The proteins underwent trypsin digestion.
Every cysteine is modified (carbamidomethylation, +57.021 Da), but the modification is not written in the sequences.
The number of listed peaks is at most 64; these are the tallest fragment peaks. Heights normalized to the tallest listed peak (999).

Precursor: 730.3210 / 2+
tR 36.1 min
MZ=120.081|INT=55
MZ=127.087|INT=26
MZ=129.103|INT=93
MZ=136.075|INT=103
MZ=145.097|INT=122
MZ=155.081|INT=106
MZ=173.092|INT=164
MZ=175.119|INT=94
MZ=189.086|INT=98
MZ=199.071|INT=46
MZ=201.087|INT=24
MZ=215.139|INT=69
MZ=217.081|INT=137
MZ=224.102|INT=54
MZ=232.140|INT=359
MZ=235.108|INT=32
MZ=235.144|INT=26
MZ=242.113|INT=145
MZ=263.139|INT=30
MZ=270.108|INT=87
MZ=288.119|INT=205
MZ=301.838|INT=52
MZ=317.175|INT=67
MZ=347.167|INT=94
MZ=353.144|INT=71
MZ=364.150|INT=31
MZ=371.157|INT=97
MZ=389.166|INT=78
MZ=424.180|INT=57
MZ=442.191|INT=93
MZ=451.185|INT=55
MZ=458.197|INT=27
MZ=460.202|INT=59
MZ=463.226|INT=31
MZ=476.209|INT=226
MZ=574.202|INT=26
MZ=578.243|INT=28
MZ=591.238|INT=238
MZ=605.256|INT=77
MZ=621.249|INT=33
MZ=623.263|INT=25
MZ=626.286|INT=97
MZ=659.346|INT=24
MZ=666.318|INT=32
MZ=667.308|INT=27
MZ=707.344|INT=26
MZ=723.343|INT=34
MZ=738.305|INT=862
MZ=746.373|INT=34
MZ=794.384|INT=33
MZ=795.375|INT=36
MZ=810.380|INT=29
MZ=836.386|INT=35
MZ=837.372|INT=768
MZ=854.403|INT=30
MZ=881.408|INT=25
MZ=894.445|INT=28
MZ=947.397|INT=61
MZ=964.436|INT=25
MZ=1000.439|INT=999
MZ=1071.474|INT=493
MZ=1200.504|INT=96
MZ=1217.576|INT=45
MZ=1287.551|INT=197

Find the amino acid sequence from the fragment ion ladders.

Neutral mass 1458.627 Da (precursor m/z 730.3210, 2+).

y series, reading in from the C-terminus, initial value water plus a proton (19.018):
y1 175.119: +156.101 = R
y2 232.140: +57.021 = G
y3 347.167: +115.027 = D
y4 476.209: +129.042 = E
y5 591.238: +115.029 = D
y6 738.305: +147.067 = F
y7 837.372: +99.067 = V
y8 1000.439: +163.067 = Y
y9 1071.474: +71.035 = A
y11 1287.551: +216.077 = maybe D + T, or E + S; order not shown
Last y -> MH+ (whole peptide): 172.08 = maybe A + T; order not shown

For the b series, read from the N-terminus and start from a proton (1.007):
b2 173.092: +172.085 = maybe A + T; order not shown
b4 389.166: +216.074 = maybe D + T, or E + S; order not shown
b5 460.202: +71.036 = A
b6 623.263: +163.061 = Y

Reading, N- to C-terminus: {172.085}{216.074}AYVFDEDGR (unresolved stretches are given as masses).

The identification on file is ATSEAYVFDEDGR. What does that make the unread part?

- AT: calculated 172.085, observed 172.085
- SE: calculated 216.075, observed 216.074
Total: 1458.626 Da calculated, 1458.627 Da from the precursor.

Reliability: almost certain, 99%
Annotated peaks:
1000.439: y8
738.305: y6
837.372: y7
1071.474: y9
232.140: y2
591.238: y5
476.209: y4
288.119: int(SEA)
1287.551: y11
173.092: b2
242.113: b3-H2O
217.081: int(SE)
145.097: a2
155.081: b2-H2O
136.075: immonium Y
189.086: int(TS)
371.157: b4-H2O
347.167: y3
175.119: y1
442.191: b5-H2O
270.108: int(SEA-H2O)
389.166: b4
605.256: b6-H2O
460.202: b5
120.081: immonium F
451.185: int(SEAY)
199.071: int(SE-H2O)
235.108: int(AY)
364.150: int(EAY)
263.139: int(YV)
458.197: y4-H2O
235.144: int(YV-CO)
623.263: b6
201.087: int(EA)